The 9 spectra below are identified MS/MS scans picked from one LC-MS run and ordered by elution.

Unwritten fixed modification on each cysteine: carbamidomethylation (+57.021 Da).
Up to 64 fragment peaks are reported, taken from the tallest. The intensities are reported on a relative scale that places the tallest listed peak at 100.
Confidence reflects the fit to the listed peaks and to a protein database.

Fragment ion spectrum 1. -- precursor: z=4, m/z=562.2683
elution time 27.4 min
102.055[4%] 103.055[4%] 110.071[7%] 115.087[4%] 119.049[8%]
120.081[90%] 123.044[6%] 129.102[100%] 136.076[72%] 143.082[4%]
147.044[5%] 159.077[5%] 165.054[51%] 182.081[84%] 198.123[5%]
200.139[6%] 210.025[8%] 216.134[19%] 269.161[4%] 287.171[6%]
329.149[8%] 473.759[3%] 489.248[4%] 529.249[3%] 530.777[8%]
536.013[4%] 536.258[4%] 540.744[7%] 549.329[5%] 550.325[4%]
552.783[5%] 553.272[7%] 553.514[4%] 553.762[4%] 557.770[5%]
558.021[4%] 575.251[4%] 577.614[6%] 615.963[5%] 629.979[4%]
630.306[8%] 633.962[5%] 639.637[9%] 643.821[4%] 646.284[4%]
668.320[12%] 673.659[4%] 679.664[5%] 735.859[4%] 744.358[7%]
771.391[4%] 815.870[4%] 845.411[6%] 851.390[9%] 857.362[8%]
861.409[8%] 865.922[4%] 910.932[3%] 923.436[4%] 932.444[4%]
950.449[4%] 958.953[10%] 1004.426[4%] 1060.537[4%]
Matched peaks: E immonium at 102.055, AA-CO internal at 115.087, F immonium at 120.081, Y immonium at 136.076, AA internal at 143.082, y1+ at 182.081, b2-H2O+ at 198.123, KA internal at 200.139, b2+ at 216.134, b3-H2O+ at 269.161, b3+ at 287.171, y2+ at 329.149, b5+ at 489.248, b10++ at 530.777, b16+++ at 577.614, b17+++ at 615.963, b18+++ at 639.637, b14-NH3++ at 735.859, b8+ at 861.409, b16++ at 865.922, b17++ at 923.436, b9+ at 932.444, b18++ at 958.953, b10+ at 1060.537
Best hit: SKAAMKEDAKPSKDNEDAFY isolated at M+1
P(correct): 0.99
Bonds covered: 10 of 19 | Precursor neutral mass: 2245.044 Da (M+1 peak) | Order taken from the database: S1-K2, A4-M5, K6-D8, P11-E16

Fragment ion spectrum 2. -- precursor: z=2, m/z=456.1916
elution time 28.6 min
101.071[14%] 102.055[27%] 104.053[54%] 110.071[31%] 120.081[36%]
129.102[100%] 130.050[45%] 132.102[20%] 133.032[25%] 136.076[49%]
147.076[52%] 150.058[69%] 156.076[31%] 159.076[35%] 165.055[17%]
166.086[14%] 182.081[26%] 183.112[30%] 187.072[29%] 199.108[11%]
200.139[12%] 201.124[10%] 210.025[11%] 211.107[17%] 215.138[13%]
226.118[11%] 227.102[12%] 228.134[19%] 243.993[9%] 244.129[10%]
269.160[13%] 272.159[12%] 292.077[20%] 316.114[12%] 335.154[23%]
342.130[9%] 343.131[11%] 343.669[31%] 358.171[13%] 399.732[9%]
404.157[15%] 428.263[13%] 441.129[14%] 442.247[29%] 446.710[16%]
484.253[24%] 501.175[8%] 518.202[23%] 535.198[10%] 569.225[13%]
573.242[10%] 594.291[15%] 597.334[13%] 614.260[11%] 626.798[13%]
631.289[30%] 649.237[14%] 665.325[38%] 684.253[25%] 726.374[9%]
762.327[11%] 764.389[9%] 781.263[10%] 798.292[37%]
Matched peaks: M immonium at 104.053, y1+ at 150.058, a2+ at 200.139, b2-NH3+ at 211.107, b2+ at 228.134, NDK internal at 358.171, DKC internal at 404.157, y3+ at 441.129, NDKC internal at 518.202, DKCM internal at 535.198, y4+ at 569.225, b5-NH3+ at 614.260, b5+ at 631.289, y5+ at 684.253, b6+ at 762.327, y6-NH3+ at 781.263, y6+ at 798.292
Best hit: LNDKCMM
P(correct): 0.99
Bonds covered: 6 of 6 | Precursor neutral mass: 910.369 Da | Order taken from the database: none

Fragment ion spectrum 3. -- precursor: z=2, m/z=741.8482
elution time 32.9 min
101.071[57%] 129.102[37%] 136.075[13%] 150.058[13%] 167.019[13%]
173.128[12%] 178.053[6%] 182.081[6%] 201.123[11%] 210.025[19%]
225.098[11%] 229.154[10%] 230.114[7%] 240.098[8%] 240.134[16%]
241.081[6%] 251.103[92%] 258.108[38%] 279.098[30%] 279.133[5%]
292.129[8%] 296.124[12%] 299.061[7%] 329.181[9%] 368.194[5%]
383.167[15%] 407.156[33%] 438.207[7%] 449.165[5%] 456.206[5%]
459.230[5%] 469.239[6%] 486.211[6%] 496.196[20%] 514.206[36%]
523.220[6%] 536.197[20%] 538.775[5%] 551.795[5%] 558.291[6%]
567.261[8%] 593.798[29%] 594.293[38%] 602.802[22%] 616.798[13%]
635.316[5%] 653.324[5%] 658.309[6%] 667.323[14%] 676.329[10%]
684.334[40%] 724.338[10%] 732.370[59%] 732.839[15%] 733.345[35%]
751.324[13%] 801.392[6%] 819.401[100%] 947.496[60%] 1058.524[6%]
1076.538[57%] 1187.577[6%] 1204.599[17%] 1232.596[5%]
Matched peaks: Q immonium at 101.071, Y immonium at 136.075, y1+ at 150.058, VT-CO internal at 173.128, VT internal at 201.123, QE-CO internal at 230.114, QE-H2O internal at 240.098, y2+ at 251.103, QE internal at 258.108, b2+ at 279.098, YQ internal at 292.129, b3+ at 407.156, b4+ at 536.197, y9++ at 538.775, b9++ at 567.261, y10-H2O++ at 593.798, y10-NH3++ at 594.293, y10++ at 602.802, b10++ at 616.798, y5+ at 635.316, b11++ at 667.323, y11++ at 684.334, y6+ at 732.370, parent-H2O++ at 732.839, b6+ at 751.324, y7-H2O+ at 801.392, y7+ at 819.401, y8+ at 947.496, y9-H2O+ at 1058.524, y9+ at 1076.538, y10-NH3+ at 1187.577, y10+ at 1204.599, b10+ at 1232.596
Best hit: DYQEKSPREVTM
P(correct): 0.99
Bonds covered: 10 of 11 | Precursor neutral mass: 1481.682 Da | Order taken from the database: R8-E9

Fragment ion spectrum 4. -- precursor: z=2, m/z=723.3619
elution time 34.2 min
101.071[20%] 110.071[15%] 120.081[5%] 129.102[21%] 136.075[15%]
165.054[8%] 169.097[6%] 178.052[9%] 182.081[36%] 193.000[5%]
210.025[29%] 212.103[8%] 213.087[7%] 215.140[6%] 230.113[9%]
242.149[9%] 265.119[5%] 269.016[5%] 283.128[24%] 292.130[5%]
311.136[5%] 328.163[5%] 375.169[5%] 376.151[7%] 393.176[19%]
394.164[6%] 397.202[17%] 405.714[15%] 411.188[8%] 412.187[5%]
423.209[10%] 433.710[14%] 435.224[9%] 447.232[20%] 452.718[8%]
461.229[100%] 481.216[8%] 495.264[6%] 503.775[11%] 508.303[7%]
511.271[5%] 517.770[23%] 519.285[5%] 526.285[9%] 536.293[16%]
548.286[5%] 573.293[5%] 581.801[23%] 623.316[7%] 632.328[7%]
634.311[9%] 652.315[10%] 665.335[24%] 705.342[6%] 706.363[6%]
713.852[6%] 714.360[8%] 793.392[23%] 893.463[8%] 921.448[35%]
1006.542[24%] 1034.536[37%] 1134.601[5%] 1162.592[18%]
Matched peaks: Q immonium at 101.071, H immonium at 110.071, Y immonium at 136.075, y1+ at 182.081, QT-H2O internal at 212.103, QT internal at 230.113, QI internal at 242.149, y2-H2O+ at 265.119, y2+ at 283.128, y3-H2O+ at 393.176, y3-NH3+ at 394.164, b6++ at 397.202, y3+ at 411.188, b3+ at 423.209, b7-NH3++ at 452.718, b7++ at 461.229, b8++ at 517.770, b4+ at 536.293, b9-NH3++ at 573.293, b9++ at 581.801, b10-H2O++ at 623.316, b10++ at 632.328, b5+ at 665.335, parent-H2O++ at 713.852, parent-H2O++ M+1 at 714.360, b6+ at 793.392, a7+ at 893.463, b7+ at 921.448, a8+ at 1006.542, b8+ at 1034.536, a9+ at 1134.601, b9+ at 1162.592
Best hit: REHIEQQIQTY isolated at M+1
P(correct): 0.99
Bonds covered: 8 of 10 | Precursor neutral mass: 1444.709 Da (M+1 peak) | Order taken from the database: R1-H3

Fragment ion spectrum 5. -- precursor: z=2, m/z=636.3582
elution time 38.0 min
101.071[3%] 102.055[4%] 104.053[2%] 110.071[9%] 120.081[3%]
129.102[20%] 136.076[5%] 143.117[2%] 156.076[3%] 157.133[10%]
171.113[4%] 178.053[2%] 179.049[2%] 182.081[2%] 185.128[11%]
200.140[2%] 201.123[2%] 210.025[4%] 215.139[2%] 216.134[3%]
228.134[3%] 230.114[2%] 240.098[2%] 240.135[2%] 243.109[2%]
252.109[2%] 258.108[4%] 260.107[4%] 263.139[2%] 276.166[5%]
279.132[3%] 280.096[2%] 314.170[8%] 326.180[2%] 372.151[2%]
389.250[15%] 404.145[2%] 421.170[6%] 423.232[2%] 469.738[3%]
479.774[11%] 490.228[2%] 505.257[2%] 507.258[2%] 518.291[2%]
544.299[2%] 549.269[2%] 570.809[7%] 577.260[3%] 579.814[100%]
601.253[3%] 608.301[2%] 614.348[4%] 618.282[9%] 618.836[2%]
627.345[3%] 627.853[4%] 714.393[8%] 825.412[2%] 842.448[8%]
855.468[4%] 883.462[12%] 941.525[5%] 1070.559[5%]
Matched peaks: Q immonium at 101.071, E immonium at 102.055, a2+ at 157.133, b2+ at 185.128, b3+ at 314.170, y3+ at 389.250, y8++ at 479.774, y4+ at 518.291, y9++ at 544.299, b10++ at 570.809, parent-H2O++ at 627.345, y6-NH3+ at 714.393, y7-NH3+ at 842.448, a8+ at 855.468, b8+ at 883.462, y9-NH3+ at 1070.559
Best hit: ALEVQGRETRL
P(correct): 0.98
Bonds covered: 5 of 10 | Precursor neutral mass: 1270.702 Da | Order taken from the database: A1-L2, V4-R7, T9-R10

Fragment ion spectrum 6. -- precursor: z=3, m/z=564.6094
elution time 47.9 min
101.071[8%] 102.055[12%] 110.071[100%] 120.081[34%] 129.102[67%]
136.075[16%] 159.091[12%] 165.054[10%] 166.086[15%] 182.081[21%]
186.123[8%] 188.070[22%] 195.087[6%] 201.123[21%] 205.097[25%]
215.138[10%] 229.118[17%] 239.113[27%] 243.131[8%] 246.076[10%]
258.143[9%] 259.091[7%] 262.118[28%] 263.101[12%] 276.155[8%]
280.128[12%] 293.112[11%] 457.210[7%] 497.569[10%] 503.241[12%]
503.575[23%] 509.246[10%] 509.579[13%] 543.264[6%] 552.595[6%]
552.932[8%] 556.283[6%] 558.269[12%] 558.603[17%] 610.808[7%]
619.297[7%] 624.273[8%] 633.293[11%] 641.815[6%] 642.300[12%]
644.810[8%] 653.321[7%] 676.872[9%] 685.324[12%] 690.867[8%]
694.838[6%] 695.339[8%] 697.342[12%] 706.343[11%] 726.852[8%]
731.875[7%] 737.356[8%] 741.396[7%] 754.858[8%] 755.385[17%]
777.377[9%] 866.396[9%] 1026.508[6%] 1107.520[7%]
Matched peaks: E immonium at 102.055, H immonium at 110.071, F immonium at 120.081, y1+ at 166.086, b2+ at 239.113, y2-H2O+ at 262.118, y2-NH3+ at 263.101, y2+ at 280.128, parent-H2O+++ at 558.269, parent-NH3+++ at 558.603, b12-H2O++ at 633.293, b12++ at 642.300, y12-NH3++ at 644.810, y12++ at 653.321, b13-H2O++ at 697.342, b13++ at 706.343, y13++ at 726.852, b14-NH3++ at 754.858, y14++ at 777.377
Best hit: HTFPRLAGECGGKNF isolated at M+1
P(correct): 0.90
Bonds covered: 6 of 14 | Precursor neutral mass: 1690.806 Da (M+1 peak) | Order taken from the database: P4-G12

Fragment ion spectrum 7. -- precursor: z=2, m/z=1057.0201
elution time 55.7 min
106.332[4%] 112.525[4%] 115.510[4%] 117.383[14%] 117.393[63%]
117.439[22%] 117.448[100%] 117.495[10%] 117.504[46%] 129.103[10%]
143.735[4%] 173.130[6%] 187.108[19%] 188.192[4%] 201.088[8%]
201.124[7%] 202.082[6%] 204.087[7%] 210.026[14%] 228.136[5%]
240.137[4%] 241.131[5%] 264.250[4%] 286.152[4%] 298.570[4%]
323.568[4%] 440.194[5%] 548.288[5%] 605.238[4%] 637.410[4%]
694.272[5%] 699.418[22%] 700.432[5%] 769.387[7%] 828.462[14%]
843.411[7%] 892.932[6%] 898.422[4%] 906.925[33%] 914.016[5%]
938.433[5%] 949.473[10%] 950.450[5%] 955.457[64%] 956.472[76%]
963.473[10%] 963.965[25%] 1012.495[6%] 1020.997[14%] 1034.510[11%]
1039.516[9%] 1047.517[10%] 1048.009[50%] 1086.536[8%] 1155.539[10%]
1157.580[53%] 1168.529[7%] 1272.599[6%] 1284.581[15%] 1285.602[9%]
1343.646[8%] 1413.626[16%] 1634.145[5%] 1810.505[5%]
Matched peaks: y2+ at 187.108, b2+ at 201.088, IN internal at 228.136, y7+ at 699.418, b7+ at 769.387, y8+ at 828.462, b17-NH3++ at 898.422, b17++ at 906.925, b9-NH3+ at 938.433, b9+ at 955.457, y18++ at 956.472, b18++ at 963.473, y19-NH3++ at 1012.495, y19++ at 1020.997, parent-H2O++ at 1047.517, parent-NH3++ at 1048.009, y10+ at 1086.536, b11+ at 1155.539, y11+ at 1157.580, y12+ at 1272.599, b12+ at 1284.581, y13+ at 1343.646, b13+ at 1413.626
Best hit: AEINANRADAEEEAATRIPA isolated at M+1
P(correct): 0.99
Bonds covered: 11 of 19 | Precursor neutral mass: 2112.026 Da (M+1 peak) | Order taken from the database: I3-R7, A14-R17, P19-A20

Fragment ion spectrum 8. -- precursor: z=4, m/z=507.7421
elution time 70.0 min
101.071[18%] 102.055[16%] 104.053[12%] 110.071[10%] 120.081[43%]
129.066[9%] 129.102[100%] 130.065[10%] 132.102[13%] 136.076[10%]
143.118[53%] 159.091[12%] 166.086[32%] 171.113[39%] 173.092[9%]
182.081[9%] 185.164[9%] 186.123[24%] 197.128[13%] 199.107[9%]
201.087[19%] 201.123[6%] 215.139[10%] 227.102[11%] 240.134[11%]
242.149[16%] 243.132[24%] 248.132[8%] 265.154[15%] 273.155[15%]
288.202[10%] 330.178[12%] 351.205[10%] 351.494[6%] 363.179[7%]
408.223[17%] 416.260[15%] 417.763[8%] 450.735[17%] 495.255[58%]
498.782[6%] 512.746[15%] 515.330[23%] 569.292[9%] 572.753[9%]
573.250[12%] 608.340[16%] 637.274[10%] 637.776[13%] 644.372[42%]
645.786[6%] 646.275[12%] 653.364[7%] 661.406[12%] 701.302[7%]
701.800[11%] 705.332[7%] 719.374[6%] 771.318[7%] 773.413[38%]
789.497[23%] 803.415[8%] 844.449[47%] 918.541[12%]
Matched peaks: a1+ at 101.071, E immonium at 102.055, M immonium at 104.053, b2-H2O++ at 120.081, W immonium at 159.091, y1+ at 166.086, b2-NH3+ at 240.134, y5++ at 248.132, SGK internal at 273.155, SGKG internal at 330.178, y3+ at 351.205, y4+ at 408.223, y5+ at 495.255, b9-H2O++ at 572.753, b9-NH3++ at 573.250, y6+ at 608.340, b10-H2O++ at 637.274, b10-H2O++ M+1 at 637.776, b10++ at 646.275, b11-H2O++ at 701.302, b11-NH3++ at 701.800, y7-NH3+ at 719.374
Best hit: QKCEKNGWMEQISGKGF isolated at M+1
P(correct): 0.90
Bonds covered: 6 of 16 | Precursor neutral mass: 2026.939 Da (M+1 peak) | Order taken from the database: Q1-E10, K15-G16

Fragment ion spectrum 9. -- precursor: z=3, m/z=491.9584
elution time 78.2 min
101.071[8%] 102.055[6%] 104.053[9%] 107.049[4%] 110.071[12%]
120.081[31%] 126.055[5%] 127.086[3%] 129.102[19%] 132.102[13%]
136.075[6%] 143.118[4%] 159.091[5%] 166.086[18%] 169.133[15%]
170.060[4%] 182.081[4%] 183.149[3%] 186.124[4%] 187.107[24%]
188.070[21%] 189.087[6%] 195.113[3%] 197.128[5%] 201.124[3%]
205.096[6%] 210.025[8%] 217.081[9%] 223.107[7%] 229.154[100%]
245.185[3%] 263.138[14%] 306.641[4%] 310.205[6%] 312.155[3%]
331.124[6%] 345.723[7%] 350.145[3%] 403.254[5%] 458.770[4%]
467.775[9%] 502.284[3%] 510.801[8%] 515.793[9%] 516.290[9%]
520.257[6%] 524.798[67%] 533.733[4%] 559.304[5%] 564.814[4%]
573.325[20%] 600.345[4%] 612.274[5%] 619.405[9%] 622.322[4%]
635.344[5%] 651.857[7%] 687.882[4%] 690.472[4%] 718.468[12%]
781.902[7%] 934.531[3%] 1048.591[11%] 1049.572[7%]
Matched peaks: E immonium at 102.055, H immonium at 110.071, b2-NH3++ at 127.086, y1+ at 132.102, PV-CO internal at 169.133, VS internal at 187.107, SE-CO internal at 189.087, PV internal at 197.128, SE internal at 217.081, y2+ at 229.154, b5++ at 310.205, SEN internal at 331.124, b7++ at 403.254, b8-H2O++ at 458.770, b8++ at 467.775, b9-H2O++ at 515.793, b9-NH3++ at 516.290, b9++ at 524.798, b10-NH3++ at 564.814, b10++ at 573.325, b5+ at 619.405, a6+ at 690.472, b6+ at 718.468, b9+ at 1048.591
Best hit: LRVLHVSENPVPL isolated at M+1
P(correct): 0.99
Bonds covered: 8 of 12 | Precursor neutral mass: 1472.853 Da (M+1 peak) | Order taken from the database: L1-H5

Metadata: The analysed material came from Homo sapiens. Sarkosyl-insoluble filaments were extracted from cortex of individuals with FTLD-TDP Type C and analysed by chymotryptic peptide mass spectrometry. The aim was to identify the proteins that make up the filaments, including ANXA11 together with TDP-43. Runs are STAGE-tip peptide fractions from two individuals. Recorded for this sample: material: prefrontal cortex, sarkosyl-insoluble filament extract; clinical group: FTLD-TDP type C; extract: sarkosyl-insoluble, chymotrypsin digest; fraction: 1. Protease used: chymotrypsin. Acquisition: HCD on Q Exactive Plus.